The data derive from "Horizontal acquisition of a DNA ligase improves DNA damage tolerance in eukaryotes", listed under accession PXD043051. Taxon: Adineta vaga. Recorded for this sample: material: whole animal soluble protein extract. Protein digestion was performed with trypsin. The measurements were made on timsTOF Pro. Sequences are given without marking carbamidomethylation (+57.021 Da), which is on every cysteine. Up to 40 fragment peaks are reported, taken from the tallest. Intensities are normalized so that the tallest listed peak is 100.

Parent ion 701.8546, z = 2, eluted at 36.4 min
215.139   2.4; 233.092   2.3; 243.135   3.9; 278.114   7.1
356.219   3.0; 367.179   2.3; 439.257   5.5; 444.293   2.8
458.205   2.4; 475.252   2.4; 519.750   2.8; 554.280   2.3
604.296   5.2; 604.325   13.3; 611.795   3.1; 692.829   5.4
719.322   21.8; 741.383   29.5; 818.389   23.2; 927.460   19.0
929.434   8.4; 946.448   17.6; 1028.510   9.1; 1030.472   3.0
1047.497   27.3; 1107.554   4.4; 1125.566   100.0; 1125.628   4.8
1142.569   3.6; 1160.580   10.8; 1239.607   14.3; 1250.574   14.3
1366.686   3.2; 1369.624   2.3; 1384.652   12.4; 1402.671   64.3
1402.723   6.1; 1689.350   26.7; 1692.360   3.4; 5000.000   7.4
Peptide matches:
1. ELLTQVDEEQAK [0.99]
Modified residues: none | Monoisotopic mass: 1401.6987 Da | Mass error: -2.9 ppm | Observed mass: 1401.695 Da | Residues whose order the peaks leave open: E1-L2, E9-K12
Ion assignments:
215.139: a2
243.135: b2
356.219: b3
439.257: b4-H2O
475.252: y4
604.296: y5
719.322: y6
818.389: y7
946.448: y8
1030.472: y9-NH3
1047.497: y9
1142.569: y10-H2O
1160.580: y10